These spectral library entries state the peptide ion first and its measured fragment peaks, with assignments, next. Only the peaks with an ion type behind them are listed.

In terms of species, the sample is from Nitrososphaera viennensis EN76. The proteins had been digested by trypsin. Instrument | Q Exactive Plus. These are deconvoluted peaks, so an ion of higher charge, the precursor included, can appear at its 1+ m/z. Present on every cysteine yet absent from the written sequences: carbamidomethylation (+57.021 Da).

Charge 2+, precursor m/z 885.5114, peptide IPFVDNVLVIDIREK
129.1022|56 (y1-H2O)
183.1492|219 (a2)
211.1441|296 (b2)
217.1341|129 (internal PF-CO)
230.0764|205 (internal DN)
245.1284|298 (internal PF)
329.1453|36 (internal VDN)
342.2017|38 (internal IDI)
344.1967|302 (internal PFV)
358.2129|144 (b3)
432.2573|57 (y3)
457.2797|57 (b4)
459.2237|280 (internal PFVD)
545.3403|1000 (y4)
572.3087|98 (b5)
573.2663|33 (internal PFVDN)
660.3678|178 (y5)
672.3336|196 (internal PFVDNV)
686.3511|56 (b6)
757.4279|80 (a7)
768.3967|42 (b7-NH3)
773.4522|287 (y6)
785.4180|251 (b7)
820.4561|36 (y14-NH3++)
828.9669|209 (y14++)
872.5164|376 (y7)
985.6072|700 (y8)
997.5715|32 (b9)
1084.6769|143 (y9)
1198.7117|303 (y10)
1225.6809|38 (b11)
1313.7458|569 (y11)
1412.8149|271 (y12)
1559.8749|205 (y13)
Match confidence: 0.99

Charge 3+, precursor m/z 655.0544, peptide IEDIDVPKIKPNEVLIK
147.1127|135 (y1)
197.1283|26 (internal VP)
201.1232|188 (internal DI-CO)
215.1391|755 (a2)
226.1550|261 (internal PK)
229.1180|151 (internal DI)
242.1849|29 (y2-H2O)
243.1337|426 (b2)
245.0761|84 (internal ED)
260.1965|191 (y2)
312.1569|10 (internal DVP)
328.1849|12 (internal IDV)
339.2383|67 (internal PKI)
340.1463|48 (b3-H2O)
344.1451|386 (internal DID)
358.1613|383 (b3)
373.2815|72 (y3)
406.7438|22 (y7++)
440.2125|20 (internal PNEV)
443.2119|52 (internal DIDV)
467.3336|61 (internal PKIK)
473.1888|140 (internal EDID)
794.4772|26 (y7-H2O)
812.4873|319 (y7)
940.5840|160 (y8)
1053.6683|116 (y9)
1181.7646|20 (y10)
1278.8141|1000 (y11)
1377.8838|163 (y12)
1492.9088|161 (y13)
1605.9980|154 (y14)
1721.0225|522 (y15)
1850.0638|327 (y16)
Match confidence: 0.99